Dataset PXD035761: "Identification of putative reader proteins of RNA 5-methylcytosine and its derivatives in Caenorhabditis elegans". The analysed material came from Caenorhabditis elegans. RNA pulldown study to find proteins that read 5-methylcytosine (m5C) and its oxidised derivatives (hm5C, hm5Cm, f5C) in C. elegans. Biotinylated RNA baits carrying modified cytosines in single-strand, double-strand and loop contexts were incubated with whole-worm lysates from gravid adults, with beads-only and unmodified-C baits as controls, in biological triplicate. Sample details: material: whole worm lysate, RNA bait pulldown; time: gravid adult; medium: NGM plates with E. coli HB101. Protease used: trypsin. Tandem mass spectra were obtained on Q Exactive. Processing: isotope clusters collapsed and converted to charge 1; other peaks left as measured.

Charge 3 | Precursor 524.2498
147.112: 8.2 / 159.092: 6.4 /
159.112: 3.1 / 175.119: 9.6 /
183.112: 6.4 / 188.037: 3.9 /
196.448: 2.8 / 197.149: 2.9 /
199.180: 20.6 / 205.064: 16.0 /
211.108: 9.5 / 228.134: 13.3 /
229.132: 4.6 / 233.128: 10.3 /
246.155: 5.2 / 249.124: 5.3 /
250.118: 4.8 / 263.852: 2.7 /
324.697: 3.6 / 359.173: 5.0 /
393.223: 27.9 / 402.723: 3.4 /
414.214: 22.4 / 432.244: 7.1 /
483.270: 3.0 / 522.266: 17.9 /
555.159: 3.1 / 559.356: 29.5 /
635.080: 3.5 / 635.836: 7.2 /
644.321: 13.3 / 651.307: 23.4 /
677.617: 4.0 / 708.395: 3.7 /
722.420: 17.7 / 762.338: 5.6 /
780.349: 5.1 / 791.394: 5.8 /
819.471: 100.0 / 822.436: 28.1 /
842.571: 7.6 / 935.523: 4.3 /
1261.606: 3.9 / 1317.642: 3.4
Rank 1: IYHMVFEEEFAR (prob. 0.99)
Modifications: none | Matched intensity: 28% | Protein match: Eukaryotic translation initiation factor 3 subunit I (eif-3.I, Q965S8) | Position in protein: 271-282 | Measured neutral mass: 1569.728 Da
Identified fragments: 175.119 is y1; 246.155 is y2; 393.223 is y3; 522.266 is y4; 651.307 is y5; 780.349 is y6; 414.214 is b3; 644.321 is b5; 791.394 is b6; 229.132 is y2-NH3; 762.338 is y6-H2O